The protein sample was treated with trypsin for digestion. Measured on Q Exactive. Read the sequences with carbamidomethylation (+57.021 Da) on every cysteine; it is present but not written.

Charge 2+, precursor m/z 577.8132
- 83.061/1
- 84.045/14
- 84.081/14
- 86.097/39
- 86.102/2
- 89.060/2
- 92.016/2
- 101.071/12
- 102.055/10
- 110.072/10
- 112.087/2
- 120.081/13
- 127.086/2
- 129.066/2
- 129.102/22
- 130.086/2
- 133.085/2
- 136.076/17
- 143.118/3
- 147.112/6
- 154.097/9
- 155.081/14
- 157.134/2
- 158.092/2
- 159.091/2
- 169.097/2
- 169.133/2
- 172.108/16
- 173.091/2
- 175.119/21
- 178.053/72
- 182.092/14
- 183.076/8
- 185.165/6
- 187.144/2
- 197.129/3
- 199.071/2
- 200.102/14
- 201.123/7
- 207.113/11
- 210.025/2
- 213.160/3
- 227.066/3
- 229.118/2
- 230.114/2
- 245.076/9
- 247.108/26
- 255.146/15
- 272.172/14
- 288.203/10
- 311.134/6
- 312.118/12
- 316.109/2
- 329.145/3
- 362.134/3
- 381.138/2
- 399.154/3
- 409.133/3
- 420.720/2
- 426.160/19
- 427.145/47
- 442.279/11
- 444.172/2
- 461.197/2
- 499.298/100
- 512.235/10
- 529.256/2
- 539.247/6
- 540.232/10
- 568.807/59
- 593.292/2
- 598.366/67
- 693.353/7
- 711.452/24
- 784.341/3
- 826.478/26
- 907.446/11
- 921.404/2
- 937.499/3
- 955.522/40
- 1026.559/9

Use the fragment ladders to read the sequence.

Taking the precursor at m/z 577.8132 with its charge of 2+, we get a neutral mass of 1153.612 Da.

In the y series, reading runs from the C-terminus and begins at water plus a proton (19.018):
y1 175.119: +156.101 = R
y2 272.172: +97.053 = P
y4 442.279: +170.107 = a gap consistent with A + V, or G + L/I
y5 499.298: +57.019 = G
y6 598.366: +99.068 = V
y7 711.452: +113.086 = L/I
y8 826.478: +115.026 = D
y9 955.522: +129.044 = E
y10 1026.559: +71.037 = A
MH+ minus the last y ion: 128.06 = Q

b ladder from the N-terminus, baseline proton = 1.007:
b2 200.102: +199.095 = a gap consistent with A + Q
b3 329.145: +129.043 = E
b4 444.172: +115.027 = D

Sequence with mass gaps: QAEDLVG[170.107]PR. L is written for L/I.

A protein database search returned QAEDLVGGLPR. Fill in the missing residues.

170.107 Da is GL, whose residues add up to 170.106.
Peptide mass: 1153.609 Da (calculated).

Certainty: 99%
Peak assignments:
- 175.12: y1
- 272.17: y2
- 442.28: y4
- 499.30: y5
- 598.37: y6
- 711.45: y7
- 826.48: y8
- 955.52: y9
- 1026.56: y10
- 200.10: b2
- 329.15: b3
- 444.17: b4
- 158.09: y1-NH3
- 255.15: y2-NH3
- 182.09: b2-H2O
- 183.08: b2-NH3
- 311.13: b3-H2O
- 312.12: b3-NH3
- 426.16: b4-H2O
- 427.15: b4-NH3
- 539.25: b5-H2O
- 540.23: b5-NH3
- 101.07: a1
- 172.11: a2
- 568.81: prec-H2O^2+
- 185.17: int. LV-CO
- 201.12: int. DL-CO
- 213.16: int. LV
- 227.07: int. ED-H2O
- 229.12: int. DL
- 245.08: int. ED
- 84.05: imm E-H2O
- 86.10: imm L/I
- 102.06: imm E
- 112.09: imm R-NH3